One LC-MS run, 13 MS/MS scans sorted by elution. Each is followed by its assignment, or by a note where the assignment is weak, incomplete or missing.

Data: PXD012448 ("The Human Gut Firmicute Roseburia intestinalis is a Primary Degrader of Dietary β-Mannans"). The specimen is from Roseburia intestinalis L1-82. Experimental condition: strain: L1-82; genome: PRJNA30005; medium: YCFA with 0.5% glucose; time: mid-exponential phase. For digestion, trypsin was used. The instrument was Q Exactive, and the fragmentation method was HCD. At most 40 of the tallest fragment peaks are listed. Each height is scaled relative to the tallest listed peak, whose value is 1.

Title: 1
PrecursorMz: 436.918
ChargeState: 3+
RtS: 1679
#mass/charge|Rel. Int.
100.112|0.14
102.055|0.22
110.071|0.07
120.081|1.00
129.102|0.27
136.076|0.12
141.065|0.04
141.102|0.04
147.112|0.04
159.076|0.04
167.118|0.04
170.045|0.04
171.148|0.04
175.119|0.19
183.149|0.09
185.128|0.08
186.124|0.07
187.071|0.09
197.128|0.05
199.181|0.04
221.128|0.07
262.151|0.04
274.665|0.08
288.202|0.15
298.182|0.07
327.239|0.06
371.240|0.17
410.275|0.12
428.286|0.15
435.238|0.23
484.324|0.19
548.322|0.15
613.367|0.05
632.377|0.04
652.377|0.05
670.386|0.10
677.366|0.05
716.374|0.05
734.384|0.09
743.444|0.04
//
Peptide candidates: {"KVVTFGEIM[Oxidation]LR": "99%"}
Protein match: 2-dehydro-3-deoxygluconokinase (kdgK_1, C7G721)
Explained peaks: immonium E at 102.055; immonium F at 120.081; GE-CO internal at 159.076; y1 at 175.119; GE internal at 187.071; y4^2 at 274.665; y2 at 288.202; b3 at 327.239; y3-CH4SO at 371.240; b4-H2O at 410.275; b4 at 428.286; y3 at 435.238; y4-CH4SO at 484.324; y4 at 548.322; y5-CH4SO at 613.367; b6 at 632.377; y6-CH4SO at 670.386; y5 at 677.366; y6-H2O at 716.374; y6 at 734.384

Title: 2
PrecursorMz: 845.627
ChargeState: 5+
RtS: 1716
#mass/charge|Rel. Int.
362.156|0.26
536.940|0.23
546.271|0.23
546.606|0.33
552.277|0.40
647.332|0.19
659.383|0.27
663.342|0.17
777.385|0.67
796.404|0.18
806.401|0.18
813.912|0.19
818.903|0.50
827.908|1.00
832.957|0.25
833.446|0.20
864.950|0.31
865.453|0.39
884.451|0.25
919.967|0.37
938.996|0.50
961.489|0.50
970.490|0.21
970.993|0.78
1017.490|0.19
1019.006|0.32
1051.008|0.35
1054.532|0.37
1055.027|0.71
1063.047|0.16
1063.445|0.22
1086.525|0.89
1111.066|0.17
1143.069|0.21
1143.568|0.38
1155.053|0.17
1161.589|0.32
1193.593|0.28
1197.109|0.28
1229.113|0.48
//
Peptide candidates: {"HNQLLM[Oxidation]TRPAFGGNTIATIAC[Carbamidomethyl]PDNRPQMATVRPGVM[Oxidation]QK": "45%", "HNQLLM[Oxidation]TRPAFGGNTIATIAC[Carbamidomethyl]PDNRPQM[Oxidation]ATVRPGVMQK": "45%"}
The site of the modification is ambiguous.
Protein match: Caffeyl-CoA reductase-Etf complex subunit CarE (etfA, C7G573)
Explained peaks (top candidate): b3-H2O at 362.156; b15^3 at 552.277; b18^3 at 647.332; b11^2 at 663.342; b14^2 at 777.385; b15-H2O^2 at 818.903; b15^2 at 827.908; y15-CH4SO^2 at 832.957; y15^2 at 864.950; y15^2+i at 865.453; b16^2 at 884.451; b17^2 at 919.967; y17-CH4SO^2 at 938.996; b18-H2O^2 at 961.489; b18^2 at 970.490; y17^2 at 970.993; y18-CH4SO^2 at 1019.006; y18^2 at 1051.008; y19-CH4SO^2 at 1054.532; y19-CH4SO^2+i at 1055.027; y19^2 at 1086.525; y20-CH4SO^2 at 1111.066; y20^2 at 1143.069; y20^2+i at 1143.568; b10-NH3 at 1161.589; y21^2 at 1193.593; y22-CH4SO^2 at 1197.109; y22^2 at 1229.113

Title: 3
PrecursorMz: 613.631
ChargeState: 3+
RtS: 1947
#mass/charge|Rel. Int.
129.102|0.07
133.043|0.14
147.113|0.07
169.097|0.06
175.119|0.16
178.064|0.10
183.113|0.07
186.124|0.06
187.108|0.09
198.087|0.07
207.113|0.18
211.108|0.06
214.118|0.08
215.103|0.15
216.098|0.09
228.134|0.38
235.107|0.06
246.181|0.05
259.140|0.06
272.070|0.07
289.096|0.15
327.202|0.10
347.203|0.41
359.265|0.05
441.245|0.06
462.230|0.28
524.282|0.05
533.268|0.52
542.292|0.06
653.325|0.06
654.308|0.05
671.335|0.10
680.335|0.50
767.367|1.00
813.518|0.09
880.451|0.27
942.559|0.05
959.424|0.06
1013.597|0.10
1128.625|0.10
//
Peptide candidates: {"INVNTEC[Carbamidomethyl]QLSFADATR": "99%"}
Protein match: Fructose-1,6-bisphosphate aldolase, class II (fba, C7G5D8)
Explained peaks: immonium C(cam) at 133.043; y1 at 175.119; NV-CO internal at 186.124; NT-H2O internal at 198.087; SF-CO internal at 207.113; b2-NH3 at 211.108; NV internal at 214.118; NT internal at 216.098; b2 at 228.134; SF internal at 235.107; y2-NH3 at 259.140; C[Carbamidomethyl]Q internal at 289.096; b3 at 327.202; y3 at 347.203; b4 at 441.245; y4 at 462.230; b5-H2O at 524.282; y5 at 533.268; b5 at 542.292; b6-H2O at 653.325; b6-NH3 at 654.308; b6 at 671.335; y6 at 680.335; y7 at 767.367; y8 at 880.451; b8 at 959.424
Apparently also in the isolation window: VDAENNLLLVK/2 at m/z 614.35, with y1 at 147.113; b2 at 215.103; y2 at 246.181; y3 at 359.265; y7 at 813.518; y8 at 942.559; y9 at 1013.597; y10 at 1128.625

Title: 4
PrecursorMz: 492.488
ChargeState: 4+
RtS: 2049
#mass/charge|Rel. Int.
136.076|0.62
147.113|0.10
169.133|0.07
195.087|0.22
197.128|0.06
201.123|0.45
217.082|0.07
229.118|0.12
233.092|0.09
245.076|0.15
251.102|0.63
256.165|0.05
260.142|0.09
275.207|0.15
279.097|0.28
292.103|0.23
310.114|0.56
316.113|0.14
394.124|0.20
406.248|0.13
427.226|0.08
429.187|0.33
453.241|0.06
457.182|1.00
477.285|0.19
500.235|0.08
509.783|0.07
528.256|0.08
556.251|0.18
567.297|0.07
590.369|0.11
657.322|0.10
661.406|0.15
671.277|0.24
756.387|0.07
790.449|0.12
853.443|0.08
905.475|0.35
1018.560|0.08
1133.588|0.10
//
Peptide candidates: {"HGDFVDYDIDEALAMKK": "99%"}
Protein match: ATP-dependent 6-phosphofructokinase (pfkA, C7G6D2)
Explained peaks: immonium Y at 136.076; y1 at 147.113; b2 at 195.087; DI-CO internal at 201.123; DE-CO internal at 217.082; DI internal at 229.118; DE internal at 245.076; DY-CO internal at 251.102; ALA internal at 256.165; MK internal at 260.142; y2 at 275.207; DY internal at 279.097; b3-H2O at 292.103; b3 at 310.114; DEA internal at 316.113; DYD internal at 394.124; y3 at 406.248; a4 at 429.187; y8^2 at 453.241; b4 at 457.182; y4 at 477.285; y9^2 at 509.783; a5 at 528.256; b5 at 556.251; y10^2 at 567.297; y5 at 590.369; y6 at 661.406; b6 at 671.277; y7 at 790.449; y8 at 905.475; y9 at 1018.560; y10 at 1133.588

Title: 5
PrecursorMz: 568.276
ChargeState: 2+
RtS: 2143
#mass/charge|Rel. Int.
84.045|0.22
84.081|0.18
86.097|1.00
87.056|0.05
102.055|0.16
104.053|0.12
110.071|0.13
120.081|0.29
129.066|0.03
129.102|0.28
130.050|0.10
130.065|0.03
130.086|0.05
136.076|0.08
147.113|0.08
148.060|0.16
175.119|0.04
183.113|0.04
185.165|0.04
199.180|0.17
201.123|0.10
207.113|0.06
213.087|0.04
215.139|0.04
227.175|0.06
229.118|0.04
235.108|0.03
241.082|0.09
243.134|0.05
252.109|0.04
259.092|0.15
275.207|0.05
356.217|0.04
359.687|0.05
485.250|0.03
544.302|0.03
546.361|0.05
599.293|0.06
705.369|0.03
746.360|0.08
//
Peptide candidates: {"SFIHNFIEE": "99%"}
Protein match: Ribonuclease HII (rnhB, A0AAQ2UDH7)
Explained peaks: immonium E-H2O at 84.045; immonium L/I at 86.097; immonium N at 87.056; immonium E at 102.055; immonium H at 110.071; immonium F at 120.081; y1-H2O at 130.050; y1 at 148.060; a2 at 207.113; IE-CO internal at 215.139; b2 at 235.108; IE internal at 243.134; HN internal at 252.109; y2-H2O at 259.092; b4 at 485.250; b5 at 599.293; b6 at 746.360

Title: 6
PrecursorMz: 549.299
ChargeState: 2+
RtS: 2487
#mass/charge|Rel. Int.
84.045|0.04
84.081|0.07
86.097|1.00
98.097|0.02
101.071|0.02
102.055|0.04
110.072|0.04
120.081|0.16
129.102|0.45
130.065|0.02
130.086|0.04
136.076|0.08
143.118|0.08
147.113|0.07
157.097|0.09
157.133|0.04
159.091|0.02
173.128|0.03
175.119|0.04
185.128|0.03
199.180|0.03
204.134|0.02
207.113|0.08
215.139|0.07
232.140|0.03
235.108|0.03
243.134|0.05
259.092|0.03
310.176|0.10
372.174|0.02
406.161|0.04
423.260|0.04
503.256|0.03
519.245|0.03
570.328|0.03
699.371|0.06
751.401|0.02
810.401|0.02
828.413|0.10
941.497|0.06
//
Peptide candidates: {"GVIEEFLYK": "99%"}
Protein match: Phenylalanine--tRNA ligase beta subunit (pheT, A0AAQ2Z6U5)
Explained peaks: immonium E-H2O at 84.045; immonium K-NH3 at 84.081; immonium L/I at 86.097; immonium E at 102.055; immonium F at 120.081; a2 at 129.102; y1-NH3 at 130.086; immonium Y at 136.076; y1 at 147.113; b2 at 157.097; IE-CO internal at 215.139; IE internal at 243.134; EE internal at 259.092; y2 at 310.176; IEE internal at 372.174; EEF internal at 406.161; y3 at 423.260; IEEF internal at 519.245; y4 at 570.328; y5 at 699.371; y6-H2O at 810.401; y6 at 828.413; y7 at 941.497

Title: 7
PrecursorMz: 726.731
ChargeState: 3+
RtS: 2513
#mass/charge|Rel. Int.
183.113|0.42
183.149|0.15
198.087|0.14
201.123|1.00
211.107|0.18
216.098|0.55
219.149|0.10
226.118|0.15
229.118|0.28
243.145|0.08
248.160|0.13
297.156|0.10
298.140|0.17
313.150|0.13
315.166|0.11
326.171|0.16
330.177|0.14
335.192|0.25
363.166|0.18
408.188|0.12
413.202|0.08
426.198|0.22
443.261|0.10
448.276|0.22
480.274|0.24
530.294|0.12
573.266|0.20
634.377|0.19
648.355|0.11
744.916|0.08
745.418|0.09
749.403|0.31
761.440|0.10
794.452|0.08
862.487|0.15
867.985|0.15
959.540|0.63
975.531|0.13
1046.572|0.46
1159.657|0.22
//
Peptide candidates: {"EVSQFVSNKLSPLDSVLSTK": "99%"}
Explained peaks: SQ-H2O internal at 198.087; a2 at 201.123; b2-H2O at 211.107; SQ internal at 216.098; b2 at 229.118; NK internal at 243.145; y2 at 248.160; VSQ-H2O internal at 297.156; b3-H2O at 298.140; VSQ internal at 315.166; PLD internal at 326.171; SNK internal at 330.177; y3 at 335.192; SQF internal at 363.166; SPLD internal at 413.202; b4-H2O at 426.198; SNKL internal at 443.261; y4 at 448.276; y9^2 at 480.274; b5-H2O at 573.266; y6 at 634.377; y14^2 at 744.916; y14^2+i at 745.418; y7 at 749.403; y15^2 at 794.452; y8 at 862.487; y16^2 at 867.985; y9 at 959.540; y18^2 at 975.531; y10 at 1046.572; y11 at 1159.657

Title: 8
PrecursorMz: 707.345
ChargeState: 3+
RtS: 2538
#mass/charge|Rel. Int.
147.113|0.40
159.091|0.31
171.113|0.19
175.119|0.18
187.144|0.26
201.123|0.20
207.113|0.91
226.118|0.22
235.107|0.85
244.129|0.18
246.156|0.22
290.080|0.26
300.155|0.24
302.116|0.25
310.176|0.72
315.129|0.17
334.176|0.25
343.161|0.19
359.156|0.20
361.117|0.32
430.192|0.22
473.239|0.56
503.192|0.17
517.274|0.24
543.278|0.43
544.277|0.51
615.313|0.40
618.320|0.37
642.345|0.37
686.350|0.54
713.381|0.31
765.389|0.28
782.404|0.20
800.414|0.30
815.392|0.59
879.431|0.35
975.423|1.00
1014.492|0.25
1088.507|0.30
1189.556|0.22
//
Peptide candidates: {"DKDAIVASMTLC[Carbamidomethyl]EAAAYYK": "99%"}
Protein match: Phosphoglucomutase (pgcA_2, C7G8F2)
Explained peaks: y1 at 147.113; VA internal at 171.113; AY-CO internal at 207.113; b2-H2O at 226.118; AY internal at 235.107; b2 at 244.129; C[Carbamidomethyl]E internal at 290.080; DAI internal at 300.155; y2 at 310.176; EAAA internal at 343.161; b3 at 359.156; C[Carbamidomethyl]EA internal at 361.117; b4 at 430.192; y3 at 473.239; b5 at 543.278; y4 at 544.277; y5 at 615.313; b6 at 642.345; y6 at 686.350; b7 at 713.381; b8-H2O at 782.404; b8 at 800.414; y7 at 815.392; y8 at 975.423; b10-H2O at 1014.492; y9 at 1088.507; y10 at 1189.556

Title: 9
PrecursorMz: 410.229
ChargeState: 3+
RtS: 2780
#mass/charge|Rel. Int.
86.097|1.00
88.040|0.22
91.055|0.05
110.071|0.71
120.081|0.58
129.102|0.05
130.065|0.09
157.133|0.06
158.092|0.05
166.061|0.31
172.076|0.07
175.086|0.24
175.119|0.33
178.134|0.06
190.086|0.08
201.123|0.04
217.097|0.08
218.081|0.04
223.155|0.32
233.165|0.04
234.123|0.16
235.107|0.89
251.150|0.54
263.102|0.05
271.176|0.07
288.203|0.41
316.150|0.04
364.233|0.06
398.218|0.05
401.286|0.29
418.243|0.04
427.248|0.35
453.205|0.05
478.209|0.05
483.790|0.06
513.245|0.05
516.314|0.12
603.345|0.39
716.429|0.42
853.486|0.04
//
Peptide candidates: {"DFIHISDILR": "99%"}
Explained peaks: immonium L/I at 86.097; a1 at 88.040; immonium H at 110.071; immonium F at 120.081; y1-NH3 at 158.092; y1 at 175.119; IS internal at 201.123; IH-CO internal at 223.155; a2 at 235.107; IH internal at 251.150; b2 at 263.102; y2-NH3 at 271.176; y2 at 288.203; ISD internal at 316.150; IHI internal at 364.233; FIH internal at 398.218; y3 at 401.286; y7-H2O^2 at 418.243; y7^2 at 427.248; y8^2 at 483.790; b4 at 513.245; y4 at 516.314; y5 at 603.345; y6 at 716.429; y7 at 853.486

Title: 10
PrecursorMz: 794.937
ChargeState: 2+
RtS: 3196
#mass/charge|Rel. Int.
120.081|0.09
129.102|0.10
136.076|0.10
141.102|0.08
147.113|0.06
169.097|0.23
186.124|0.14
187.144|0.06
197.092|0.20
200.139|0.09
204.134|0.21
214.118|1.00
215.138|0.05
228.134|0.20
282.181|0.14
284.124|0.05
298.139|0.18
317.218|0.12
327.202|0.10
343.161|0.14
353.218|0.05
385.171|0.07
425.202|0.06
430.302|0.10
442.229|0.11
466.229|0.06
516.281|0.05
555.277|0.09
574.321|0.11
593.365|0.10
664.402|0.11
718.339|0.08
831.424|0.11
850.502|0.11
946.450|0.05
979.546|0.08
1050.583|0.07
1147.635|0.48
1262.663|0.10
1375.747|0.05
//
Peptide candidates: {"VNLDPAESVAYLIGK": "99%"}
Protein match: Electron transfer flavoprotein small subunit (carD, C7G574)
Explained peaks: y1-H2O at 129.102; immonium Y at 136.076; PA-CO internal at 141.102; y1 at 147.113; PA internal at 169.097; a2 at 186.124; b2-NH3 at 197.092; NL-CO internal at 200.139; y2 at 204.134; b2 at 214.118; NL internal at 228.134; DPA internal at 284.124; PAE internal at 298.139; y3 at 317.218; b3 at 327.202; NLD internal at 343.161; PAES internal at 385.171; b4-NH3 at 425.202; y4 at 430.302; b4 at 442.229; PAESVA internal at 555.277; y11^2 at 574.321; y5 at 593.365; y6 at 664.402; y8 at 850.502; y9 at 979.546; y10 at 1050.583; y11 at 1147.635; y12 at 1262.663; y13 at 1375.747

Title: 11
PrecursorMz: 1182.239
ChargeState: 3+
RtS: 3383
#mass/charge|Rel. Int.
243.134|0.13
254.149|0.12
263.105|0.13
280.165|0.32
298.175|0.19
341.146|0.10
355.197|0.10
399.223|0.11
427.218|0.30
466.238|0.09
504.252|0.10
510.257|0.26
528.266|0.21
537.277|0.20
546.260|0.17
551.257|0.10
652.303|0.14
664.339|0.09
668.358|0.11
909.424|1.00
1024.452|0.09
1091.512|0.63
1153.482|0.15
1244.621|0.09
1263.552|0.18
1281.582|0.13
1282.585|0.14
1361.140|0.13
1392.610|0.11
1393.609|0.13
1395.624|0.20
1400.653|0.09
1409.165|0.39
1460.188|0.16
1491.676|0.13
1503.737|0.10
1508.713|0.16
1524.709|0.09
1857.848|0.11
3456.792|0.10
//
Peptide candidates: {"SIPSIETPGVSVLDEYYWLNKEDPNYSLC[Carbamidomethyl]R": "90%"}
Protein match: Oleate hydratase (RIL182_03351, C7G8R7)
Explained peaks: IE internal at 243.134; PGV internal at 254.149; b3-H2O at 280.165; b3 at 298.175; TPGV internal at 355.197; PSIE internal at 427.218; PSIET internal at 528.266; y7 at 909.424; y8 at 1024.452; y9 at 1153.482; y10 at 1281.582; y20^2 at 1282.585; y11 at 1395.624; y23-NH3^2 at 1400.653; y23^2 at 1409.165; y12-NH3 at 1491.676; y12 at 1508.713; y14 at 1857.848

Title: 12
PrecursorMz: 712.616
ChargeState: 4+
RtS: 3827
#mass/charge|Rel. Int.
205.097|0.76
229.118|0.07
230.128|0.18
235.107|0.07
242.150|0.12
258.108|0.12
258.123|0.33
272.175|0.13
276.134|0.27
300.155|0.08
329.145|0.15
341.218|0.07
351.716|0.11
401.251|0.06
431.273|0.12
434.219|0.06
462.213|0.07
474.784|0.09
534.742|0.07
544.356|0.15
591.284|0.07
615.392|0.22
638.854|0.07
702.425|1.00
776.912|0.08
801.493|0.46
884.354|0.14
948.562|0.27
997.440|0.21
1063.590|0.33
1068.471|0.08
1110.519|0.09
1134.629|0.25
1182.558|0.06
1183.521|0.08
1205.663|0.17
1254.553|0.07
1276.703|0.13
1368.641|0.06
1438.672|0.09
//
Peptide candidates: {"GFAWLDTGNHDMLLAAADFVSAIQKR": "99%"}
Protein match: Glucose-1-phosphate thymidylyltransferase (rfbA, C7G9J9)
Explained peaks: b2 at 205.097; LD internal at 229.118; IQ internal at 242.150; AAD internal at 258.108; b3-H2O at 258.123; b3 at 276.134; AAAD internal at 329.145; y6^2 at 351.716; y7^2 at 401.251; y3 at 431.273; a4 at 434.219; b4 at 462.213; y8^2 at 474.784; y4 at 544.356; y5 at 615.392; y12^2 at 638.854; y6 at 702.425; y7 at 801.493; y8 at 948.562; y9 at 1063.590; y10 at 1134.629; y11 at 1205.663; y12 at 1276.703

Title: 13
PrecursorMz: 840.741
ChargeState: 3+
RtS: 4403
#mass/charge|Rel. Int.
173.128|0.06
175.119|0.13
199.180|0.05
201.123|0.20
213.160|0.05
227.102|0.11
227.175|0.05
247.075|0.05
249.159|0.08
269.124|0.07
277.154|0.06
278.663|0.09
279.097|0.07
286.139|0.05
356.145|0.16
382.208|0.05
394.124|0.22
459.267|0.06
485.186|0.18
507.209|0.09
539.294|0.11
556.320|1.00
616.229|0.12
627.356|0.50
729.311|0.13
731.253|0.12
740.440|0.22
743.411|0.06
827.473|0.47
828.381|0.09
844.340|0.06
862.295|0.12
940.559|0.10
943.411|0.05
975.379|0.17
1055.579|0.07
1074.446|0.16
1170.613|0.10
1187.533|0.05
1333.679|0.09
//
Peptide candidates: {"MDPEEEMIVIYDDISLAPGNLR": "99%"}
Protein match: Peptidyl-tRNA hydrolase (pth, C7G8C8)
Explained peaks: IS-CO internal at 173.128; y1 at 175.119; IS internal at 201.123; IV internal at 213.160; PE internal at 227.102; b2 at 247.075; IY-CO internal at 249.159; PGN internal at 269.124; IY internal at 277.154; y5^2 at 278.663; YD internal at 279.097; PEE internal at 356.145; PGNL internal at 382.208; YDD internal at 394.124; y4 at 459.267; PEEE internal at 485.186; IYDD internal at 507.209; y5-NH3 at 539.294; y5 at 556.320; PEEEM internal at 616.229; y6 at 627.356; PEEEMI internal at 729.311; b6 at 731.253; y7 at 740.440; y8 at 827.473; b7 at 862.295; y9 at 940.559; b8 at 975.379; y10 at 1055.579; b9 at 1074.446; y11 at 1170.613; b10 at 1187.533; y12 at 1333.679